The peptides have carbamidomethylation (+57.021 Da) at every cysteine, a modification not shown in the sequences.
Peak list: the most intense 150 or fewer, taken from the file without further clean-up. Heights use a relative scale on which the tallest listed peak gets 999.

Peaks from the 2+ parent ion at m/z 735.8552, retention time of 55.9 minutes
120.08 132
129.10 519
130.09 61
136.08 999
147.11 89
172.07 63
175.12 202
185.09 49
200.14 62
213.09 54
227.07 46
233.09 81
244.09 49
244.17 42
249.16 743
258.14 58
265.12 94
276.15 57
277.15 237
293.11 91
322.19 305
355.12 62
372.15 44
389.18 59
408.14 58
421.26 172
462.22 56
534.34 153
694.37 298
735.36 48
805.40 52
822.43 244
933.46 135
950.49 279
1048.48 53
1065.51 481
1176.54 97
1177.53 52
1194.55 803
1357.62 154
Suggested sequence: LYEDQQCLVFR - very strong
Mods: only the fixed ones | Protein: Adenosine 5'-monophosphoramidase HINT2 (HINT2, Q9BX68) | Residues: 69-79 | Protein's organism: Homo sapiens | Observed mass: 1469.696 Da
Marked peaks:
m/z 120.08: F immonium
m/z 136.08: Y immonium
m/z 175.12: y1
m/z 244.09: internal DQ
m/z 249.16: a2
m/z 265.12: internal YE-28
m/z 277.15: b2
m/z 293.11: internal YE
m/z 322.19: y2
m/z 372.15: internal DQQ
m/z 408.14: internal YED
m/z 421.26: y3
m/z 534.34: y4
m/z 694.37: y5
m/z 805.40: y6-17
m/z 822.43: y6
m/z 933.46: y7-17
m/z 950.49: y7
m/z 1048.48: y8-17
m/z 1065.51: y8
m/z 1176.54: y9-18
m/z 1177.53: y9-17
m/z 1194.55: y9
m/z 1357.62: y10

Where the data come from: The analysed material came from Homo sapiens. Fragment ions were generated by HCD.